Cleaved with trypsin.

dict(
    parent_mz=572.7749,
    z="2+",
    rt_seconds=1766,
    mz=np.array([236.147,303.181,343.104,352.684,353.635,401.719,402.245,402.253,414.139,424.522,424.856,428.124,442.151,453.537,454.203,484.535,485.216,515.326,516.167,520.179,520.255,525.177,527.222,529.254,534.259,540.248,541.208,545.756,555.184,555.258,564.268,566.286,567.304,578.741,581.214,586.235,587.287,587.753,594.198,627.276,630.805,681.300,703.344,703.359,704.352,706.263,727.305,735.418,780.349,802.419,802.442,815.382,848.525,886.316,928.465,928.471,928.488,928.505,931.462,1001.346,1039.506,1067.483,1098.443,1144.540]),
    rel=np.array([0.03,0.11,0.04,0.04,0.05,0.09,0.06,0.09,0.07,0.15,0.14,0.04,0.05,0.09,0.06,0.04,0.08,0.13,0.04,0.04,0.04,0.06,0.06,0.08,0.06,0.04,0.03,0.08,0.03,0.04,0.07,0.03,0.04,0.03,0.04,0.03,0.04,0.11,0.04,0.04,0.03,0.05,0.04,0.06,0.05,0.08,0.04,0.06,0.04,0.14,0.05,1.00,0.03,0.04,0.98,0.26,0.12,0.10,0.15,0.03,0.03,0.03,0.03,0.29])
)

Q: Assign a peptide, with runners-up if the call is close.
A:
1) SEIY(+79.97)GLVQR | very high, 99%

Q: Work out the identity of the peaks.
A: 303.181 is y2; 402.245 is y3; 515.326 is y4; 815.382 is y6; 928.465 is y7; 529.254 is y8++; 1039.506 is y8-H2O; 520.255 is y8-H2O++; 555.184 is b4-H2O; 564.268 is p-NH3++; 1144.540 is p; 414.139 is internal IY(+79.97)G; 527.222 is internal IY(+79.97)GL

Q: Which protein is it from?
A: Rho guanine nucleotide exchange factor 12 (ARHGEF12, Q9NZN5), residues 63 to 71.

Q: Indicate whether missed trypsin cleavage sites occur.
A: Missed cleavages: none.

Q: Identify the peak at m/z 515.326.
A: That's y4 at m/z 515.326, in other words the last 4 residues (LVQR), charge 1+.